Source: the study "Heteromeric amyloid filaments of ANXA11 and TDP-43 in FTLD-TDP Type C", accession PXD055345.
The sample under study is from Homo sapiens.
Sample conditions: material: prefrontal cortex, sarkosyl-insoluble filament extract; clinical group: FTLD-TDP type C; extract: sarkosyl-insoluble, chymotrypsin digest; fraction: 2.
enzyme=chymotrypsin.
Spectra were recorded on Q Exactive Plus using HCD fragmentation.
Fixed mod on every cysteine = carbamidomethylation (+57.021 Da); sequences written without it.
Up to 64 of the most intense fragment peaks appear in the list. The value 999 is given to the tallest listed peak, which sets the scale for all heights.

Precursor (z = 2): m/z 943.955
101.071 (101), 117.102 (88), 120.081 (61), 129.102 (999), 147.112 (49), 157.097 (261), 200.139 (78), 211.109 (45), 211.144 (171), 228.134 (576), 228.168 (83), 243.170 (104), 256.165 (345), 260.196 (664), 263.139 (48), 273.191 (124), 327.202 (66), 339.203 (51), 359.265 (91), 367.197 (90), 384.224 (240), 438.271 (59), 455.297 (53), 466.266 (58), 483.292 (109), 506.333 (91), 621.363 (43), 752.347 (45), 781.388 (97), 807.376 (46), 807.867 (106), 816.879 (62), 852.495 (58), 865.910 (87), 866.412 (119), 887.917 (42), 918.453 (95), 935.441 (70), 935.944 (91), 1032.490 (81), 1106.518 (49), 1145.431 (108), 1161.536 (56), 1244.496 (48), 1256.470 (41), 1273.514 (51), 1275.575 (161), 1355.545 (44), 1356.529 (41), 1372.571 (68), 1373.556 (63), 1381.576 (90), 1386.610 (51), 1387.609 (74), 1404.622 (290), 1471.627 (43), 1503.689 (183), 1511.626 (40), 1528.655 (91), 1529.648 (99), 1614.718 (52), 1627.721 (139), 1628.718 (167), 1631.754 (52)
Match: GVVQVENENHCDFVKL
P(correct): 0.99
Modifications: only the fixed ones | Formula: C81H127N23O27S | Cleavages seen: 13 of 15 | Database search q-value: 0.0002 | Stretches of unproven order: G1-V2, K15-L16
Peak assignments: 129.102 a2; 260.196 y2; 228.134 internal-VQ; 256.165 b3; 1404.622 y11; 157.097 b2; 384.224 b4; 1503.689 y12; 1628.718 b14 M+1; 1275.575 y10; 1627.721 b14; 866.412 y14^2+ M+1; 483.292 b5; 807.867 y13-NH3^2+; 243.170 y2-NH3; 101.071 imm Q; 1529.648 b13 M+1; 781.388 y6; 918.453 y7; 359.265 y3; 935.944 precursor-NH3^2+ M+1; 1528.655 b13; 506.333 y4; 1381.576 b12; 367.197 b4-NH3; 865.910 y14^2+; 228.168 a3; 1032.490 y8; 200.139 internal-VQ-CO; 1387.609 y11-H2O M+1; 935.441 precursor-NH3^2+; 327.202 internal-VVQ; 120.081 imm F; 466.266 b5-NH3; 1161.536 y9; 455.297 a5; 1631.754 y13; 1614.718 y13-NH3; 1386.610 y11-H2O; 1106.518 b10; 807.376 y13-H2O^2+; 752.347 y12^2+; 621.363 y5; 1511.626 b13-NH3